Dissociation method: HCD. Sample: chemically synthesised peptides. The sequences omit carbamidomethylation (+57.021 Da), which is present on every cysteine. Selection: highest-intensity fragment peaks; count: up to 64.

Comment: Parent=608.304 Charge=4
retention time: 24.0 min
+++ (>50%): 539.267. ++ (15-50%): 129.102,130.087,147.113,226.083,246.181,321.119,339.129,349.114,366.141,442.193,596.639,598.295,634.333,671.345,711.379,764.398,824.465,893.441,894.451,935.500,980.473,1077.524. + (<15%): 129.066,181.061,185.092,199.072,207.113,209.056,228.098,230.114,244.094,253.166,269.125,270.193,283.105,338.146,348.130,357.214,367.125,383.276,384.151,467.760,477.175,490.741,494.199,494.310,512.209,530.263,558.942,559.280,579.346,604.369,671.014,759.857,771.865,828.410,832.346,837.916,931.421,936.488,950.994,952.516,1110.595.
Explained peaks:
mz,ion
147.113,y1 +K
246.181,y2 +V
604.369,y5 +TKE
764.398,y6 +C
893.441,y7 +E
980.473,y8 +S
490.741,y8^2
1077.524,y9 +P
539.267,y9^2
759.857,y13^2
837.916,y14^2 +R
558.942,y14^3
894.451,y15^2 +L
596.639,y15^3
950.994,y16^2 +I
634.333,y16^3
244.094,b2 +EN
1110.595,b10
129.102,y1-18
130.087,y1-17
357.214,y3-18
530.263,y9-18^2
226.083,b2-18
283.105,b3-18
384.151,b4-18
512.209,b5-18
185.092,PS internal
230.114,TQ internal
270.193,LR internal
383.276,ILR internal
442.193,PTQD internal
559.280,y14^3+i
Peptide: ENGTQILRPTQDPSECTKEVK
Certainty: 99%
PTMs: only the fixed ones; Formula: C100H168N30O38S; Calculated monoisotopic mass: 2429.1857 Da; Share of listed intensity explained: 57%; Stretches of unproven order: E1-N2, G3-Q5, P9-T10, Q11-D12, T17-E19